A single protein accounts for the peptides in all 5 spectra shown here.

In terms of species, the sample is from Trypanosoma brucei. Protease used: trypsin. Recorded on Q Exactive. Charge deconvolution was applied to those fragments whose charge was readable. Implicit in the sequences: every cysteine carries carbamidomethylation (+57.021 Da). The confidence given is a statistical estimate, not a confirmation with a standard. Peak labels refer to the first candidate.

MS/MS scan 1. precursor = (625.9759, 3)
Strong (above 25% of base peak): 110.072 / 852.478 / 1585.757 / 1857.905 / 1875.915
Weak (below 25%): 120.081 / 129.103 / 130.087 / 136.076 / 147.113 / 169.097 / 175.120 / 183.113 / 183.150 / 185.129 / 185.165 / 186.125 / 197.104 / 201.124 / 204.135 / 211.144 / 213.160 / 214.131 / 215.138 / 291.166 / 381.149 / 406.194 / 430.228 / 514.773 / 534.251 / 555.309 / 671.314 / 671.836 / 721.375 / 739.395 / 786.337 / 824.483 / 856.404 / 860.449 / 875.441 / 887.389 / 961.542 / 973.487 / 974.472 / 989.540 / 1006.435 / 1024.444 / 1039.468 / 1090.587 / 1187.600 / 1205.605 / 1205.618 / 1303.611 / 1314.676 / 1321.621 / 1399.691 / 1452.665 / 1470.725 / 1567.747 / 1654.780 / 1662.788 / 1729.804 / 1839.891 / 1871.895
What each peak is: 147.113 y1; 204.135 y2; 291.166 y3; 406.194 y4; 534.251 y6; 671.314 y7; 786.337 y8; 887.389 y9; 1024.444 y10; 1321.621 y13; 1452.665 y14; 1662.788 y16; 214.131 b2; 555.309 b5; 739.395 b7; 852.478 b8; 989.540 b9; 1090.587 b10; 1205.605 b11; 671.836 b12++; 1399.691 b13; 1470.725 b14; 1585.757 b15; 1729.804 b17; 129.103 y1-H2O; 130.087 y1-NH3; 186.125 y2-H2O; 1006.435 y10-H2O; 1303.611 y13-H2O; 197.104 b2-NH3; 721.375 b7-H2O; 1187.600 b11-H2O; 1567.747 b15-H2O; 1654.780 b16-H2O; 856.404 b17-H2O++; 824.483 a8; 961.542 a9; 1875.915 precursor; 183.113 int. SL-H2O; 183.150 int. PI-CO; 201.124 int. SL; 211.144 int. PI; 110.072 immonium H
Best hit: GRPIMPSLHTDHGADSGK
Assignment confidence: near certain
Other possibilities: none found

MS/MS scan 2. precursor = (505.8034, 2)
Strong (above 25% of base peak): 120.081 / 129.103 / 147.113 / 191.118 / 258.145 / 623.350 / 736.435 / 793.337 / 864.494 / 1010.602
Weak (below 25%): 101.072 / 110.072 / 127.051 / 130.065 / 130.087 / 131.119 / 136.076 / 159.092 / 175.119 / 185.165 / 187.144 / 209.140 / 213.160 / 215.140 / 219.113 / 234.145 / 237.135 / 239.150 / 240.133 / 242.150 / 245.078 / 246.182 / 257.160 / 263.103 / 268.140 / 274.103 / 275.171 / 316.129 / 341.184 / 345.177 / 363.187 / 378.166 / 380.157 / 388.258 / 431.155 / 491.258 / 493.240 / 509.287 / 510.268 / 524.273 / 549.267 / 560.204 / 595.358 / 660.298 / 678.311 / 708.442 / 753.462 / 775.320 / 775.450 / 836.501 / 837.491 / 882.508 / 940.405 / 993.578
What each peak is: 147.113 y1; 275.171 y2; 388.258 y3; 268.140 b2; 510.268 b4; 623.350 b5; 736.435 b6; 864.494 b7; 129.103 y1-H2O; 130.087 y1-NH3; 257.160 y2-H2O; 258.145 y2-NH3; 380.157 b3-NH3; 493.240 b4-NH3; 595.358 a5; 708.442 a6; 836.501 a7; 1010.602 precursor; 101.072 immonium Q
Best hit: (pyro)-QRELILQK
Assignment confidence: near certain
Other possibilities: none found

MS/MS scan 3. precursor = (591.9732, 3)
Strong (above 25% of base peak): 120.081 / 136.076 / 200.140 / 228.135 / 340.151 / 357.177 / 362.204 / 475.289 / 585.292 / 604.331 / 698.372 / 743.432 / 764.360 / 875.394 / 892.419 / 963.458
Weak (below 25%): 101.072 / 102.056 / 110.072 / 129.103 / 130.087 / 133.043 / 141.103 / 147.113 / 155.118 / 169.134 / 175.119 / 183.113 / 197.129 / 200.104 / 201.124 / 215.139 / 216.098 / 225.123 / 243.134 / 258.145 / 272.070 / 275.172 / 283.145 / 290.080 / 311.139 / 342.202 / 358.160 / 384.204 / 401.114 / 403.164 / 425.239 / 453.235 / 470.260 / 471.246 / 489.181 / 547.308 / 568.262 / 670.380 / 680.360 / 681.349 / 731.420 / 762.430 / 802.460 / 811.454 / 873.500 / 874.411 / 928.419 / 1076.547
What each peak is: 147.113 y1; 275.172 y2; 362.204 y3; 475.289 y4; 604.331 y5; 764.360 y6; 892.419 y7; 963.458 y8; 1076.547 y9; 228.135 b2; 357.177 b3; 470.260 b4; 585.292 b5; 698.372 b6; 811.454 b7; 129.103 y1-H2O; 130.087 y1-NH3; 258.145 y2-NH3; 874.411 y7-H2O; 875.394 y7-NH3; 340.151 b3-NH3; 453.235 b4-NH3; 568.262 b5-NH3; 680.360 b6-H2O; 681.349 b6-NH3; 200.140 a2; 670.380 a6; 183.113 int. IS-H2O; 200.104 int. AQ; 201.124 int. IS; 215.139 int. IE-CO; 216.098 int. SQ; 225.123 int. IE-H2O; 243.134 int. IE; 272.070 int. CE-H2O; 290.080 int. CE; 342.202 int. LDI; 358.160 int. ELD; 403.164 int. CEI; 471.246 int. IELD; 101.072 immonium Q; 102.056 immonium E; 133.043 immonium C(cam)
Best hit: NIELDILAQCEISQK
Assignment confidence: near certain
Other possibilities: none found

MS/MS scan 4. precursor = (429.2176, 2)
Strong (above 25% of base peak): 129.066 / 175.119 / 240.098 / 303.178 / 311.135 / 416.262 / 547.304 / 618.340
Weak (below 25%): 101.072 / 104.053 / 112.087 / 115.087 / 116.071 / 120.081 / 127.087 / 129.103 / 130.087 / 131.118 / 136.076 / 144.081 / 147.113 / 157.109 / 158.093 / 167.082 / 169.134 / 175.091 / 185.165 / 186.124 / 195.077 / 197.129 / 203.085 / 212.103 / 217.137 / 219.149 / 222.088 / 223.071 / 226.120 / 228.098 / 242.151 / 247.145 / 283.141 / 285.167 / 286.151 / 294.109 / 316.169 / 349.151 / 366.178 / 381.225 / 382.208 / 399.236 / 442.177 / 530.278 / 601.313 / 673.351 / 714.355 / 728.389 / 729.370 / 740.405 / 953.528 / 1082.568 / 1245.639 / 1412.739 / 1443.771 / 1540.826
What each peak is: 175.119 y1; 303.178 y2; 416.262 y3; 547.304 y4; 618.340 y5; 240.098 b2; 311.135 b3; 442.177 b4; 157.109 y1-H2O; 158.093 y1-NH3; 285.167 y2-H2O; 286.151 y2-NH3; 399.236 y3-NH3; 530.278 y4-NH3; 601.313 y5-NH3; 729.370 y6-NH3; 222.088 b2-H2O; 223.071 b2-NH3; 294.109 b3-NH3; 212.103 a2; 283.141 a3; 175.091 int. AM-CO; 203.085 int. AM; 242.151 int. LQ; 316.169 int. AML; 101.072 immonium Q; 104.053 immonium M; 112.087 immonium R-NH3
Best hit: (pyro)-QQAMLQR
Assignment confidence: near certain
Other possibilities: none found

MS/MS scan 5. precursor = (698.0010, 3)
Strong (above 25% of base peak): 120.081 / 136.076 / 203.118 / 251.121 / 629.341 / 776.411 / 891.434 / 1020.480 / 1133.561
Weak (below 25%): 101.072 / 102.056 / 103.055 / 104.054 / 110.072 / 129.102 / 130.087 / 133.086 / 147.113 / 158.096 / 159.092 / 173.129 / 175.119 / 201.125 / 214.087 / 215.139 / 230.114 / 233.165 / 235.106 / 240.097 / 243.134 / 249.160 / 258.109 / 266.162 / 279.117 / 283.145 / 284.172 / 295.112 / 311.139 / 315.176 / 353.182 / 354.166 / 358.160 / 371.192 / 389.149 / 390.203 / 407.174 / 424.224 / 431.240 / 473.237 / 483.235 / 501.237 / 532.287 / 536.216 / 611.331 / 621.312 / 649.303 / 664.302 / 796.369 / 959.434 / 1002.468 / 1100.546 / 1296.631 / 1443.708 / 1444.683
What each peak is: 147.113 y1; 284.172 y2; 431.240 y3; 532.287 y4; 629.341 y5; 315.176 y5++; 776.411 y6; 891.434 y7; 1020.480 y8; 1133.561 y9; 1296.631 y10; 1443.708 y11; 279.117 b2; 407.174 b3; 536.216 b4; 649.303 b5; 796.369 b6; 959.434 b7; 129.102 y1-H2O; 130.087 y1-NH3; 266.162 y2-H2O; 611.331 y5-H2O; 1002.468 y8-H2O; 251.121 a2; 621.312 a5; 215.139 int. EI-CO; 230.114 int. QE-CO; 240.097 int. QE-H2O; 243.134 int. EI; 258.109 int. QE; 283.145 int. FY-CO; 311.139 int. FY; 353.182 int. QEI-H2O; 358.160 int. IED; 371.192 int. QEI; 389.149 int. MQE; 390.203 int. EIF; 424.224 int. IFY; 483.235 int. PTFH; 101.072 immonium Q; 102.056 immonium E; 104.054 immonium M; 110.072 immonium H; 120.081 immonium F; 136.076 immonium Y
Best hit: FMQEIFYIEDFPTFHK
Assignment confidence: near certain
Other possibilities: none found

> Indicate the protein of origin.
Cilia- and flagella-associated protein 36 (Tb10.70.1130, Q38B23).

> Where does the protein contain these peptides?
FMQEIFYIEDFPTFHK (94-109), NIELDILAQCEISQK (115-129), QQAMLQR (239-245), GRPIMPSLHTDHGADSGK (299-316), QRELILQK (376-383).

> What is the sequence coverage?
They account for 64 of the protein's 433 residues (15%).